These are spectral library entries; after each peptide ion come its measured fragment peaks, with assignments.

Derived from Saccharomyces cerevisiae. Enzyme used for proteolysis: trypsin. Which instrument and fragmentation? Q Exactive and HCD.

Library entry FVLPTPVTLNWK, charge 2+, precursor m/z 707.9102
120.0806	39 = F immonium
129.1020	13 = y(1)-H2O
130.0859	3 = y(1)-NH3
136.0753	14
147.1122	6 = y(1)
159.0910	3 = W immonium
169.0605	2
169.1330	7 = int. PV-CO
171.1122	19 = int. PT-CO
175.1183	5
181.0965	3 = int. PT-H2O
183.1487	3 = int. LP-CO
187.1434	2
197.1282	10 = int. PV
199.1071	21 = int. PT
211.1434	6 = int. LP
219.1483	96 = a(2)
228.1338	2 = int. LN
243.1324	2
247.1296	2
247.1431	100 = b(2)
268.1648	2
270.1438	2
272.1704	5
280.1643	5 = int. TPV-H2O
298.1747	7 = int. TPV
312.1900	3 = int. LPT
329.1804	2 = int. TLN
333.1905	3 = y(2)
338.1816	2
360.2273	6 = b(3)
367.2326	3
385.2544	3
393.2481	2
395.2277	6 = int. PTPV
411.2583	2 = int. VLPT
429.2463	23 = y(7)++
447.1853	3
447.2340	12 = y(3)
470.7652	6 = y(8)-H2O++
479.7701	3 = y(8)++
480.2722	3 = y(8)++ isotope
500.2818	2
508.2744	3
525.3004	5 = int. PVTLN
528.2969	3 = y(9)++
528.7966	5
560.3181	6 = y(4)
585.3387	4
591.3497	2
644.3369	2 = y(5)-NH3
661.3660	24 = y(5)
723.4025	5
760.4330	4 = y(6)
837.9728	2
839.4740	3 = y(7)-H2O
840.4626	6 = y(7)-NH3
857.4849	76 = y(7)
909.4739	2
958.5314	10 = y(8)
968.5180	7
1037.5740	3 = y(9)-H2O
1055.5851	62 = y(9)
1168.6611	8 = y(10)
Conf.: very strong

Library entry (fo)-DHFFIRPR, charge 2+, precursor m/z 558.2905
120.0805	9 = F immonium
129.1018	11
133.0600	8
136.0751	38
157.1076	8 = y(1)-H2O
175.1182	23 = y(1)
191.0918	7
212.1382	6
219.0867	17
225.0973	14
235.0812	7
251.1489	7
253.0919	33 = a(2)
255.1438	14 = y(2)-NH3
257.1382	8 = int. HF-CO
263.0760	19 = b(2)-H2O
272.1704	26 = y(2)
281.0866	79 = b(2)
285.1329	14 = int. HF
310.1746	7
329.5565	8
345.1428	14
400.1595	8 = a(3)
407.2272	8
408.7280	6
410.1440	7 = b(3)-H2O
411.2436	8 = y(3)-NH3
414.2196	7
418.2470	10 = y(6)++
428.1548	22 = b(3)
461.7536	6
478.2653	12 = y(7)-NH3++
483.7577	7
486.7778	100 = y(7)++
491.7697	12
518.7747	7
519.2751	9
524.3276	14 = y(4)-NH3
527.2881	49
532.3209	8
540.7686	7
541.2695	7
541.3547	12 = y(4)
549.2818	11 = parent-H2O++
549.7834	26
550.2781	10
575.2224	9 = b(4)
614.0804	8
614.3969	7
628.3902	8
642.0750	12
646.4014	8
658.1044	7
671.3960	38 = y(5)-NH3
677.3801	7
679.3860	9
686.1024	7
688.4219	32 = y(5)
793.4673	7
816.4491	8
818.4629	28 = y(6)-NH3
835.4904	19 = y(6)
864.3801	8
959.4720	9
Conf.: strong